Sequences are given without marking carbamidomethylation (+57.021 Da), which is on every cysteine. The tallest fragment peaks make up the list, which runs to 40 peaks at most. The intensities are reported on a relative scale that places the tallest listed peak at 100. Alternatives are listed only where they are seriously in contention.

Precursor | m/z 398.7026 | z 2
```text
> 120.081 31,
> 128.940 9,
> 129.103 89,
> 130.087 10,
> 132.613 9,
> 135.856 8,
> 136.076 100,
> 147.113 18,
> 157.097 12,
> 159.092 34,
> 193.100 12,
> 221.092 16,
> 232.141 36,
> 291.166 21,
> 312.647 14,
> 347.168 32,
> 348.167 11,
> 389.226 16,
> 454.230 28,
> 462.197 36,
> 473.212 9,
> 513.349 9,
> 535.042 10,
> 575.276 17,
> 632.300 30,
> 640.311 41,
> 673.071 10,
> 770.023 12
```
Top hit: GVWYGSK
Confidence: 95%
Lower-ranked matches: none
Mods: none
Chemical formula: C38H53N9O10
Theoretical neutral mass: 795.3915 Da
Bonds covered: 4 of 6
Source protein: DNA, SC011 (AO090011000302, Q2U0U4)
Protein positions: 123-129
Protein's organism: Aspergillus oryzae
Precursor neutral mass: 795.391 Da
Order not fixed by the main ion series: G1-V2, G5-S6
Assignments:
```text
> 120.081 31 "n/a",
> 128.940 9 "n/a",
> 129.103 89 "a2",
> 130.087 10 "y1-NH3",
> 132.613 9 "n/a",
> 135.856 8 "n/a",
> 136.076 100 "Imm-Y",
> 147.113 18 "y1",
> 157.097 12 "b2",
> 159.092 34 "Imm-W",
> 193.100 12 "n/a",
> 221.092 16 "internal YG",
> 232.141 36 "n/a",
> 291.166 21 "y3",
> 312.647 14 "n/a",
> 347.168 32 "n/a",
> 348.167 11 "n/a",
> 389.226 16 "n/a",
> 454.230 28 "y4",
> 462.197 36 "n/a",
> 473.212 9 "n/a",
> 513.349 9 "n/a",
> 535.042 10 "n/a",
> 575.276 17 "n/a",
> 632.300 30 "n/a",
> 640.311 41 "y5",
> 673.071 10 "n/a",
> 770.023 12 "n/a"
```

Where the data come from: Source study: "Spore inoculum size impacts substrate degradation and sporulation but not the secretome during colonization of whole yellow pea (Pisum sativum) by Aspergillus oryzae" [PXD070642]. The study covers Lathyrus oleraceus and Aspergillus oryzae RIB40. Sample details: material: aqueous extract of colonized pea; time: 7 days; medium: whole yellow pea (solid-state fermentation). Digestion was done with trypsin. MS instrument: Orbitrap Exploris 480.